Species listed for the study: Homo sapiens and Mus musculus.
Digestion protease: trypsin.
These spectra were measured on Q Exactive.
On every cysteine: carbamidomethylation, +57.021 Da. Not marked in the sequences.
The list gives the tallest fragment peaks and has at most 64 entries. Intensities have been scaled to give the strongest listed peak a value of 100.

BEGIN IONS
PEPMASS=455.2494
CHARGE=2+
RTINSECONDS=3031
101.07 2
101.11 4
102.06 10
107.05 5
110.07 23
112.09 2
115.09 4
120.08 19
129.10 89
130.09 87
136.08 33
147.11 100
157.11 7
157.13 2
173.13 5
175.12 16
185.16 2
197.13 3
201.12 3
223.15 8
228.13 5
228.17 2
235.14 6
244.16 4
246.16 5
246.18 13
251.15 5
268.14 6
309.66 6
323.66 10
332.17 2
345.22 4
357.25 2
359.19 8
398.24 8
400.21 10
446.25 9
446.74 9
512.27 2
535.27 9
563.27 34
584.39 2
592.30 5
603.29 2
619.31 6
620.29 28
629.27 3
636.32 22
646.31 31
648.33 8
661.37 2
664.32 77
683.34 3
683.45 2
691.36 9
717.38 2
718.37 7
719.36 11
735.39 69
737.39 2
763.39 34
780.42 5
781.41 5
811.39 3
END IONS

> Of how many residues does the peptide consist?
Number of residues: 7.

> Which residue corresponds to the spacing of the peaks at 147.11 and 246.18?
The difference is 99.07, which corresponds to valine (V), residue mass 99.07.

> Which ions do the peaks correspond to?
* 147.11 = y1
* 246.18 = y2
* 400.21 = b3
* 563.27 = b4
* 664.32 = b5
* 763.39 = b6
* 129.10 = y1-H2O
* 130.09 = y1-NH3
* 228.17 = y2-H2O
* 646.31 = b5-H2O
* 323.66 = b5-H2O²⁺
* 535.27 = a4
* 636.32 = a5
* 735.39 = a6
* 446.25 = prec-H2O²⁺
* 173.13 = int. TV-CO
* 201.12 = int. TV
* 101.11 = Imm-K
* 112.09 = Imm-R-NH3
* 136.08 = Imm-Y

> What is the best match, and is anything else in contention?
RWGYTVK, 0.98

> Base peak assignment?
The identity of the m/z 147.11 peak is y1: the last residue (K), charge 1+.

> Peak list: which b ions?
b3, b4, b5 and b6.

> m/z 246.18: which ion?
What appears at m/z 246.18 is y2, namely the last 2 residues (VK), charge 1+.